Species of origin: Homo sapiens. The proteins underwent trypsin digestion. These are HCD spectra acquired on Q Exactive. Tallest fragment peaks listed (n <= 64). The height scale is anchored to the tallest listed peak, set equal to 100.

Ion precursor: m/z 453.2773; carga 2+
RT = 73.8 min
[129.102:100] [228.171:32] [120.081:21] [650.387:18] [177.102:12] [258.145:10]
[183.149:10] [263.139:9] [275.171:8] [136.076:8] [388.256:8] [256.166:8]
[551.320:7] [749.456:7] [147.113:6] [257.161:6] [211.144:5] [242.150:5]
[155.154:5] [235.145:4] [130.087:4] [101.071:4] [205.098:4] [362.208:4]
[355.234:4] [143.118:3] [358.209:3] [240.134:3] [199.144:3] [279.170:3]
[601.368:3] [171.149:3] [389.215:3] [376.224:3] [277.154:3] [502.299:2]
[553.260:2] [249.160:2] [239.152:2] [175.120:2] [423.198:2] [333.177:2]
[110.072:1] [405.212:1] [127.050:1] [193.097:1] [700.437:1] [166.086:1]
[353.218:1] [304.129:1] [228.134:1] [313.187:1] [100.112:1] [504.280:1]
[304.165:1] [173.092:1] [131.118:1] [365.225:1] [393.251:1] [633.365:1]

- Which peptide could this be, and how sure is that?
  (cam)-VVVYLQK, probability 0.85

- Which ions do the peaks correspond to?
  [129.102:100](a1) [228.171:32](a2) [120.081:21](n/a) [650.387:18](y5) [177.102:12](n/a) [258.145:10](y2-NH3)
[183.149:10](n/a) [263.139:9](internal VY) [275.171:8](y2) [136.076:8](Imm-Y) [388.256:8](y3) [256.166:8](b2)
[551.320:7](y4) [749.456:7](y6) [147.113:6](y1) [257.161:6](y2-H2O) [211.144:5](n/a) [242.150:5](internal LQ)
[155.154:5](n/a) [235.145:4](internal VY-CO) [130.087:4](y1-NH3) [101.071:4](Imm-Q) [205.098:4](n/a) [362.208:4](internal VVY)
[355.234:4](b3) [143.118:3](n/a) [358.209:3](n/a) [240.134:3](n/a) [199.144:3](internal VV) [279.170:3](n/a)
[601.368:3](n/a) [171.149:3](internal VV-CO) [389.215:3](n/a) [376.224:3](internal VYL) [277.154:3](internal YL) [502.299:2](n/a)
[553.260:2](n/a) [249.160:2](internal YL-CO) [239.152:2](n/a) [175.120:2](n/a) [423.198:2](n/a) [333.177:2](n/a)
[110.072:1](n/a) [405.212:1](internal YLQ) [127.050:1](n/a) [193.097:1](n/a) [700.437:1](n/a) [166.086:1](n/a)
[353.218:1](n/a) [304.129:1](n/a) [228.134:1](n/a) [313.187:1](n/a) [100.112:1](n/a) [504.280:1](internal VYLQ)
[304.165:1](n/a) [173.092:1](n/a) [131.118:1](n/a) [365.225:1](n/a) [393.251:1](n/a) [633.365:1](y5-NH3)

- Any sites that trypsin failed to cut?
  No, none.

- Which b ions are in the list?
  b2 and b3.

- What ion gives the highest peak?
  The peak at m/z 129.102 is the ion a1, which here means the first residue (V), charge 1+, minus CO.